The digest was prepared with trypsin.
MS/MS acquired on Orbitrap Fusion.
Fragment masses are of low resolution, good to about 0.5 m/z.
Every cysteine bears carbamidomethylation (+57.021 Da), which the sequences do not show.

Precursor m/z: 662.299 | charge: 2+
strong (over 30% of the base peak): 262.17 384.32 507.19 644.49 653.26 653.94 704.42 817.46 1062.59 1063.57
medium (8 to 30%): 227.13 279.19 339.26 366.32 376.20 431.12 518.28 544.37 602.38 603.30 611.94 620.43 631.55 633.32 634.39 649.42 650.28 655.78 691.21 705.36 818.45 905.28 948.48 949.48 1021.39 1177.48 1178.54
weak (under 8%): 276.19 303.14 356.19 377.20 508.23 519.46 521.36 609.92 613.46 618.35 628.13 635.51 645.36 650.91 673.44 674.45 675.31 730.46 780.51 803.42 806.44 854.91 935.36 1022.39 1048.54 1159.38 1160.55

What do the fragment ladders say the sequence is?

Converting the precursor at m/z 662.299 (2+) to neutral mass gives 1322.583 Da.

Start at 19.018 (water plus a proton) and follow the y series from the C-terminus:
y2 276.19: +257.17 = possibly A + W, or C(+57.02) + P, or E + K/Q, or R + T
y4 518.28: +242.09 = possibly E + L/I, or K/Q + N
y5 633.32: +115.04 = D
y6 704.42: +71.10 = A
y7 817.46: +113.04 = L/I
y8 948.48: +131.02 = M
y9 1062.59: +114.11 = N
How far from the last y ion to MH+? 261.00 = possibly C(+57.02) + T, or F + N, or M(+15.99) + N

With a proton (1.007) as the starting point, the b ladder from the N-terminus reads:
b2 262.17: +261.16 = possibly C(+57.02) + T, or F + N, or M(+15.99) + N
b3 376.20: +114.03 = N
b4 507.19: +130.99 = M
b6 691.21: +184.02 = possibly A + L/I, or P + S
b7 806.44: +115.23 = D
b8 935.36: +128.92 = E
b9 1048.54: +113.18 = L/I
b10 1177.48: +128.94 = E
Gap from the last b ion to MH+ - H2O: 128.10 = K/Q

Sequence with mass gaps: [gap 261.16]NMLADELE(K/Q). Each L may be isoleucine.

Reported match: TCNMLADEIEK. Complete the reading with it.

261.16 = TC[Carbamidomethyl] (calculated 261.078)
Total: 1322.585 Da calculated, 1322.583 Da from the precursor.

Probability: 99%
Fragment matches: y9 = 1062.59, y6 = 704.42, y7 = 817.46, y9 iso1 = 1063.57, precursor-18^2+ = 653.26, b2 = 262.17, b4 = 507.19, y7 iso1 = 818.45, y8 = 948.48, y5 = 633.32, y6 iso1 = 705.36, y8 iso1 = 949.48, y4 = 518.28, b10 = 1177.48, y10^2+ = 611.94, b10 iso1 = 1178.54, b3 = 376.20, b6 = 691.21, y5 iso1 = 634.39, b7 = 806.44, b6-18 = 673.44, y2 = 276.19, b10-17 = 1160.55, b4 iso1 = 508.23, b8 = 935.36, y4 iso1 = 519.46, b9 = 1048.54